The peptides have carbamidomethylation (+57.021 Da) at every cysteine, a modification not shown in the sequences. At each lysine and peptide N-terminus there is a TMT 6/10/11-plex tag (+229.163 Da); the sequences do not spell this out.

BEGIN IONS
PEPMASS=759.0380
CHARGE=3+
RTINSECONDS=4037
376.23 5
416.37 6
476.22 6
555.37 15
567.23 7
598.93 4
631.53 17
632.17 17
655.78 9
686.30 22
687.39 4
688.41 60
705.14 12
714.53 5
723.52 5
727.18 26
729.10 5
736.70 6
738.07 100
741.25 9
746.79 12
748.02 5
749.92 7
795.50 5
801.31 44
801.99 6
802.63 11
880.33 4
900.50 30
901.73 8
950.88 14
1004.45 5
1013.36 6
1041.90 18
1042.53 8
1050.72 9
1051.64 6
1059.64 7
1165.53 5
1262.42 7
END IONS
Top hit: EEEEEEEELVDPLTTVR
Est. probability: 0.90
Modified residues: only the fixed ones
Chemical formula: C93[13C]4H156N21[15N]O40
Theoretical neutral mass: 2274.0954 Da
Precursor error: -1.4 ppm
Matched intensity: 63%
Bonds covered: 8 of 16
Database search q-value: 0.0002
From protein: Ubiquinol-cytochrome c reductase hinge protein (UQCRH, A0A4X1WAN4)
Position in protein: 18-34
Organism: Sus scrofa
Measured neutral mass: 2274.092 Da
Fragment assignments: y4 = 476.22, y6 = 686.30, y7 = 801.31, y9 = 1013.36, b6 = 1004.45, b8 = 1262.42, b8 2+ = 632.17, b9 2+ = 688.41, b10 2+ = 738.07, b11 2+ = 795.50, b14 2+ = 950.88, b16 2+ = 1050.72, b16-H2O 2+ = 1041.90, y8 or b13 2+ = 900.50, y6 M+1 = 687.39

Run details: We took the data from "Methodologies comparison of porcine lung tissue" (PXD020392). Origin (species): Sus scrofa domesticus. Proteins were proteolysed with trypsin. Which instrument and fragmentation? Orbitrap Fusion Lumos and CID. Fragment tolerance: 0.5 m/z.